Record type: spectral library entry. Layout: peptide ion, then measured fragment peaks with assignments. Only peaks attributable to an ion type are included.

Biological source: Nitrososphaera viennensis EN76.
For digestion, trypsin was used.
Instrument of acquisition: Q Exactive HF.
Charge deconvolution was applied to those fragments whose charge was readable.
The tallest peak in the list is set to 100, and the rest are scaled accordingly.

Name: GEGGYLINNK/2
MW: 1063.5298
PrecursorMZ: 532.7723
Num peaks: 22
84.045 6 immonium E-H2O
84.081 14 immonium K-NH3
86.097 100 immonium L/I
102.055 11 immonium E
129.102 25 y1-H2O
130.086 6 y1-NH3
136.076 29 immonium Y
147.113 9 y1
159.076 57 a2
187.071 41 b2
244.092 8 b3
261.156 20 y2
278.112 13 int GGY
358.171 12 y3-NH3
375.198 40 y3
391.195 13 int GGYL
488.282 37 y4
601.365 32 y5
764.422 8 y6
786.371 10 b8-H2O
821.449 8 y7
878.471 40 y8
Posterior probability: 0.99

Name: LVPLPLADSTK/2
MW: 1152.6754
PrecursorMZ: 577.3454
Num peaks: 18
86.097 17 immonium L/I
129.102 1 y1-H2O
185.165 24 a2
213.160 6 b2
282.181 2 int PLA
310.212 1 b3
335.191 2 y3
397.208 4 int PLAD
422.742 2 y8(2+)
450.218 2 y4
484.240 1 int PLADS
521.256 6 y5
585.286 1 int PLADST
634.340 2 y6
713.382 2 y7-H2O
731.393 100 y7
844.477 4 y8
941.529 25 y9
Posterior probability: 0.99

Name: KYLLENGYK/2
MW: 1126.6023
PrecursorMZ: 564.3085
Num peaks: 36
84.081 100 immonium K-NH3
86.097 8 immonium L/I
101.108 10 a1
102.055 2 immonium E
129.102 90 y1-H2O
130.086 9 y1-NH3
136.076 19 immonium Y
147.113 13 y1
249.159 4 int YL-CO
264.170 3 a2
274.155 5 b2-H2O
275.139 6 b2-NH3
277.154 5 int YL
292.165 6 b2
310.175 5 y2
335.135 2 int NGY
367.197 8 y3
377.253 2 a3
387.238 4 b3-H2O
388.223 3 b3-NH3
405.250 4 b3
464.213 2 y4-NH3
481.240 14 y4
518.333 2 b4
592.270 3 y5-H2O
610.282 13 y5
706.339 2 y6-NH3
723.366 29 y6
801.416 2 b7-NH3
818.439 3 b7
819.431 4 y7-NH3
836.451 57 y7
981.498 3 b8
982.489 4 y8-NH3
999.514 48 y8
1127.608 33 p
Posterior probability: 0.99

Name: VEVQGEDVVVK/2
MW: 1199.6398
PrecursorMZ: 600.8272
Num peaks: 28
84.045 4 immonium E-H2O
84.081 6 immonium K-NH3
101.071 7 immonium Q
102.055 4 immonium E
129.102 11 y1-H2O
130.086 5 y1-NH3
147.113 16 y1
201.123 60 a2
211.108 8 b2-H2O
228.134 17 int VQ
229.118 100 b2
246.181 13 y2
314.171 3 int DVV
328.186 10 b3
345.249 8 y3
401.167 8 int GEDV
437.237 3 y8(2+)
444.318 11 y4
478.259 3 y9-NH3(2+)
559.345 7 y5
688.386 3 y6
745.408 63 y7
855.456 17 y8-H2O
856.443 29 y8-NH3
873.466 20 y8
972.534 39 y9
1083.566 4 y10-H2O
1101.571 6 y10
Posterior probability: 0.99